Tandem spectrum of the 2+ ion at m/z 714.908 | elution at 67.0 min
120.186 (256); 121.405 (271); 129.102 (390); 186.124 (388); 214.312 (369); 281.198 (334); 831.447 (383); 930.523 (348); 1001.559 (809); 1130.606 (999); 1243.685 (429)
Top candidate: GKLEAVSDEILVR
Confidence in the match: very likely, 90%
Modified residues: none; Chemical formula: C62H109N17O21; Theoretical neutral mass: 1427.7984 Da; Bonds covered: 5 of 12; Precursor neutral mass: 1427.801 Da; Order taken from the database: G1-K2, S7-R13
Annotation:
y10: 1130.606
y9: 1001.559
y11: 1243.685
b2: 186.124
y7: 831.447
y8: 930.523
b3-H2O: 281.198

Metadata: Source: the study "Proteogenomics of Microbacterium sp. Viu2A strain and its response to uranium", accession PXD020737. The origin of the sample is Microbacterium sp. The sample: strain: Viu2A. The protease here was trypsin. Run on Q Exactive HF.